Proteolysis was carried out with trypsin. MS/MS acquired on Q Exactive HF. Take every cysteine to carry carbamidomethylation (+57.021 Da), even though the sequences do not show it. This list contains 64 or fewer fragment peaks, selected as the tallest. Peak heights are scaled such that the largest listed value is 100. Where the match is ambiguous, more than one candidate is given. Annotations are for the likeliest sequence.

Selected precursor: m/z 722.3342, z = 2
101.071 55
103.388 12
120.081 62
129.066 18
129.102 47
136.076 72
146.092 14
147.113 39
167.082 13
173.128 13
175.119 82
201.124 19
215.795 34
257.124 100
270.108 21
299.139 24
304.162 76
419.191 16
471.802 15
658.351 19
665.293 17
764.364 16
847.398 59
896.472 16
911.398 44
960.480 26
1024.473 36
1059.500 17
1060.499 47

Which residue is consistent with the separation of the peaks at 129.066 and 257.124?
Here the gap is 128.058, a match for glutamine (Q) with its residue mass of 128.059.

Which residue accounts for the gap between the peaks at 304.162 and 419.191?
Delta = 115.029; match: aspartate (D) (residue mass 115.027).

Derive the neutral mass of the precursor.
Multiplying (m/z − 1.00728) by 2 gives a neutral mass of 1442.654 Da.

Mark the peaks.
175.119 [y_1 +R], 304.162 [y_2 +E], 419.191 [y_3 +D], 665.293 [y_5 +VM[Oxidation]], 764.364 [y_6 +V], 911.398 [y_7 +M[Oxidation]], 1024.473 [y_8 +L], 129.066 [b_2 +AG], 257.124 [b_3 +Q], 847.398 [y_7-CH4SO], 960.480 [y_8-CH4SO], 101.071 [a_2], 136.076 [imm(Y)]

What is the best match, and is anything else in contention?
AGQYLM[Oxidation]VVM[Oxidation]DER
ID confidence: 0.99

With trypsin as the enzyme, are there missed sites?
The peptide contains none.